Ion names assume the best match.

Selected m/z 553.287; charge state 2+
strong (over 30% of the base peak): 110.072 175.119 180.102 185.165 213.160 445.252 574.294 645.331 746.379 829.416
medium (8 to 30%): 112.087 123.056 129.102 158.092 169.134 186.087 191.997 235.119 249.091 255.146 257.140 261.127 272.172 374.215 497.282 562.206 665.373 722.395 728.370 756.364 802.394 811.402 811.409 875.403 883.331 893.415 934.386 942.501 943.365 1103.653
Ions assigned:
y1 +R 175.119
y3 +AQ 374.215
y4 +A 445.252
y5 +E 574.294
y6 +A 645.331
y7 +T 746.379
y8 +M(ox) 893.415
b2 +VL 213.160
y1-NH3 158.092
y7-H2O 728.370
y8-CH4SO 829.416
y8-H2O 875.403
y9-CH4SO 942.501
a2 185.165
internal M(ox)T 249.091
internal LM(ox) 261.127
imm. R-NH3 112.087
Best hit: VLM(ox)TAEAAQR
Confidence in the match: 99%
Molecular formula: C45H80N14O16S; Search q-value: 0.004; Neutral mass: 1104.559 Da; Stretches of unproven order: V1-L2, A8-Q9

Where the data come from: Organisms in this study: Spodoptera frugiperda and Trichoplusia ni. Experimental condition: strain: Sf21; material: cells; extract: tryptic peptides, high pH reversed-phase prefractionated; method: MaxQuant Andromeda peak list, HCD FTMS. The sample was digested using trypsin. Charge deconvolution was applied to those fragments whose charge was readable.